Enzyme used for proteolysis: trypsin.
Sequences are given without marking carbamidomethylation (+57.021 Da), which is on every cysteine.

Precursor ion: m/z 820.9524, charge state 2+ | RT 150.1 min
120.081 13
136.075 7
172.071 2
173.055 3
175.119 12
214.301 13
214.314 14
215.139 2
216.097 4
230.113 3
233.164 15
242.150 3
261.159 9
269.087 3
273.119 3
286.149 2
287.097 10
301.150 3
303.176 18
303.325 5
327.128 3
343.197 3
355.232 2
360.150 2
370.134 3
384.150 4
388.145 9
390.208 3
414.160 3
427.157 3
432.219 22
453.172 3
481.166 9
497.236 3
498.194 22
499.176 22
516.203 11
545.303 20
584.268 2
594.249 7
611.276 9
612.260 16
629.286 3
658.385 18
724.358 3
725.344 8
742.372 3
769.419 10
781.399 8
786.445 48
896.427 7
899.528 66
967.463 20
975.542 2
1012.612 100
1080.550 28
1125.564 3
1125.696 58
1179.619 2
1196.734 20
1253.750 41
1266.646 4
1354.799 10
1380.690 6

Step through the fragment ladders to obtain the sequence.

The neutral mass is 1639.890 Da for the 2+ precursor at m/z 820.9524.

y ions, from the C-terminus, starting at water plus a proton (19.018):
y1 175.119: +156.101 = R
y2 303.176: +128.057 = Q
y3 432.219: +129.043 = E
y4 545.303: +113.084 = L/I
y5 658.385: +113.082 = L/I
y6 786.445: +128.060 = Q
y7 899.528: +113.083 = L/I
y8 1012.612: +113.084 = L/I
y9 1125.696: +113.084 = L/I
y10 1196.734: +71.038 = A
y11 1253.750: +57.016 = G
y12 1354.799: +101.049 = T
Interval from the last y ion to the full peptide (MH+): 286.10 = an unread stretch

b series, N-terminal end first, starting from the mass of a proton (1.007):
b2 173.055: +172.048 = possibly D + G
b3 287.097: +114.042 = N
b4 388.145: +101.048 = T
b? 516.203: +128.058 = possibly Q, or A + G
b? 629.286: +113.083 = L/I
b? 742.372: +113.086 = L/I

Result: <gap 172.048>NTGALLLQLLEQR, incomplete where a mass is shown. Each L may be isoleucine.

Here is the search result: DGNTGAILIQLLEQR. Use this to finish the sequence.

The gap of 172.048 is DG, calculated 172.048.
Peptide mass: 1639.889 Da (calculated).

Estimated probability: 0.99
Fragment assignments:
- 172.071: internal-GN
- 173.055: b2
- 175.119: y1
- 216.097: internal-NT
- 230.113: internal-TGA
- 242.150: internal-IQ
- 269.087: b3-18
- 273.119: internal-GNT
- 286.149: y2-17
- 287.097: b3
- 303.176: y2
- 343.197: internal-TGAI
- 355.232: internal-LIQ
- 360.150: a4
- 370.134: b4-18
- 388.145: b4
- 427.157: b5-18
- 432.219: y3
- 498.194: b6-18
- 499.176: b6-17
- 516.203: b6
- 545.303: y4
- 611.276: b7-18
- 612.260: b7-17
- 629.286: b7
- 658.385: y5
- 724.358: b8-18
- 725.344: b8-17
- 742.372: b8
- 769.419: y6-17
- 786.445: y6
- 899.528: y7
- 1012.612: y8
- 1125.696: y9
- 1196.734: y10
- 1253.750: y11
- 1354.799: y12